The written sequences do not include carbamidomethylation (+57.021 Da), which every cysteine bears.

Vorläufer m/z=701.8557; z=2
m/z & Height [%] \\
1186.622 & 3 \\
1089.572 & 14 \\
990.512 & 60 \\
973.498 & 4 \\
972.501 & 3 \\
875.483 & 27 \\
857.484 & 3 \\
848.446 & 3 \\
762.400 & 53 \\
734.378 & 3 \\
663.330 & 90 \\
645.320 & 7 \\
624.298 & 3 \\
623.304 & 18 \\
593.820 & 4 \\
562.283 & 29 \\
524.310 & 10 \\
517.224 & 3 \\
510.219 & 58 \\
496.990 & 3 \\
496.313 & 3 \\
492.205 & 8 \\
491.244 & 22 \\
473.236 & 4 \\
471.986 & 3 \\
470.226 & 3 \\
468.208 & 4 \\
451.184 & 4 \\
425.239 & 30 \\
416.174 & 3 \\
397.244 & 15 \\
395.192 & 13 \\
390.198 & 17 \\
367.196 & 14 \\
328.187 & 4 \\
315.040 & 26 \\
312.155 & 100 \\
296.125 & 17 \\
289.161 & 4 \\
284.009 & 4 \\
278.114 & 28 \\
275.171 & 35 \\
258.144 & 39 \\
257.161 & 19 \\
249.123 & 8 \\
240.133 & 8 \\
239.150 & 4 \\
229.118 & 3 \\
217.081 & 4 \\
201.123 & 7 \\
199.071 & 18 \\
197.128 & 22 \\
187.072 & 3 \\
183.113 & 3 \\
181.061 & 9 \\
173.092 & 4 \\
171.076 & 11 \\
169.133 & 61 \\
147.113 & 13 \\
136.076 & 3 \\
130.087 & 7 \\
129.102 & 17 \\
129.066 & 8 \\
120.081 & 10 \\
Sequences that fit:
  [+42.0106]-SSPVDLVTATDQK (99%)
Chemical formula: C59H99N15O24; Theoretical neutral mass: 1401.6987 Da; Precursor error: -1.3 ppm; Protein: Inositol monophosphatase 1 (IMPA1, P29218); Residues: 37-49; Order taken from the database: S1-S2
Ion assignments:
mz,ion
312.16,PVD internal
663.33,y6
169.13,PV-CO internal
990.51,y9
510.22,b5-H2O
762.40,y7
258.14,y2-NH3
275.17,y2
425.24,PVDL internal
562.28,y5
875.48,y8
197.13,PV internal
491.24,y4
257.16,y2-H2O
199.07,b2-H2O
623.30,b6-H2O
390.20,y3
129.10,y1-H2O
296.13,b3-H2O
1089.57,y10
395.19,b4-H2O
147.11,y1
524.31,PVDLV internal
645.32,y6-H2O
130.09,y1-NH3
201.12,VT internal
217.08,b2
328.19,VDL internal
473.24,y4-H2O
593.82,y11++
173.09,TA internal
229.12,DL internal
1186.62,y11
416.17,ATDQ internal
972.50,y9-H2O
183.11,VT-H2O internal

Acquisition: The sample was taken from Homo sapiens. Digestion of the proteins employed trypsin. Frag. method: HCD.